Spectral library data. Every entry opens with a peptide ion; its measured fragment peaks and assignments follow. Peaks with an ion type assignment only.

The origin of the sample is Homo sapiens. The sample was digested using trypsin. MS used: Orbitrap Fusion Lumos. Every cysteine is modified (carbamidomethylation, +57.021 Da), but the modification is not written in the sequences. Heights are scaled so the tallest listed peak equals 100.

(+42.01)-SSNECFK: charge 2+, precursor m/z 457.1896
m/z 120.080 i 20 label imm(F)
m/z 129.102 i 53 label y1-H2O
m/z 130.050 i 45 label b1
m/z 130.086 i 32 label y1-NH3
m/z 147.112 i 68 label y1
m/z 199.071 i 29 label b2-H2O
m/z 202.082 i 28 label SN internal
m/z 244.092 i 9 label NE internal
m/z 290.080 i 12 label EC internal
m/z 294.181 i 70 label y2
m/z 313.114 i 18 label b3-H2O
m/z 331.127 i 28 label b3
m/z 404.124 i 12 label NEC internal
m/z 454.212 i 81 label y3
m/z 565.244 i 58 label y4-H2O
m/z 583.255 i 99 label y4
m/z 680.271 i 56 label y5-NH3
m/z 697.297 i 91 label y5
m/z 767.304 i 55 label y6-NH3
m/z 784.330 i 100 label y6
Assignment confidence: 99%